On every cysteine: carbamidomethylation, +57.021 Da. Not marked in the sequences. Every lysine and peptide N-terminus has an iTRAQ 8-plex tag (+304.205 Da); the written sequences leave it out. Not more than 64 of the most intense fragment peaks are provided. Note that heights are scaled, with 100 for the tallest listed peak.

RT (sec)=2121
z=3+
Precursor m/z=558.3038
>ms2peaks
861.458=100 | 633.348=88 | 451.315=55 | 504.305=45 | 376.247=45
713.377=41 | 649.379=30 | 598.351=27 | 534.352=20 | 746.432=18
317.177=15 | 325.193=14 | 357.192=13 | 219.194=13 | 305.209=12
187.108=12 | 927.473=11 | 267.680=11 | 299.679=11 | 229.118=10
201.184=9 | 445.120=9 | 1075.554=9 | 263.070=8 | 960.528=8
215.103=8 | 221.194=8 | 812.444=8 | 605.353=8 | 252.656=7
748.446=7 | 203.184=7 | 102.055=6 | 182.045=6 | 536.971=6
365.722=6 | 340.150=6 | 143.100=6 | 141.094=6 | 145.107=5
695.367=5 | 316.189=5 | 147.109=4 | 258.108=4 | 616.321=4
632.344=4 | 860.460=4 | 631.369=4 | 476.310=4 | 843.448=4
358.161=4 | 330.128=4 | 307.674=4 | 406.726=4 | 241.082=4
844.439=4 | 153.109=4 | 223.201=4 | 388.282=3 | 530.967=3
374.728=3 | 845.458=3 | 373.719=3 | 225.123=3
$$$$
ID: AQELDVDM[Oxidation]K, 99%
PTMs: oxidation on M8
Theoretical neutral mass: 1671.8963 Da
Error: -4.0 ppm
Protein: NADH dehydrogenase [ubiquinone] iron-sulfur protein 8, mitochondrial (Ndufs8, A0A8I6AL00)
Residues: 70-78
Order not shown by the fragments: none
Assignments:
451.32 → y1
598.35 → y2
299.68 → y2++
713.38 → y3
357.19 → y3++
812.44 → y4
406.73 → y4++
927.47 → y5
376.25 → b1
504.31 → b2
633.35 → b3
746.43 → b4
861.46 → b5
960.53 → b6
1075.55 → b7
534.35 → y2-CH4SO
267.68 → y2-CH4SO++
649.38 → y3-CH4SO
695.37 → y3-H2O
325.19 → y3-CH4SO++
748.45 → y4-CH4SO
374.73 → y4-CH4SO++
616.32 → b3-NH3
843.45 → b5-H2O
844.44 → b5-NH3
476.31 → a2
605.35 → a3
536.97 → prec-CH4SO+++
187.11 → internal DV-CO
215.10 → internal DV
229.12 → internal LD
258.11 → internal QE
263.07 → internal DM[Oxidation]
330.13 → internal DVD
340.15 → internal ELD-H2O
358.16 → internal ELD
102.06 → imm. E
305.21 → whole tag

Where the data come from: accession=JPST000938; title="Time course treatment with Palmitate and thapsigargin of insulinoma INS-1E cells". Species sampled: Rattus rattus. Protein digestion was performed with trypsin. The spectra come from LTQ Orbitrap Velos, and fragmentation was by HCD.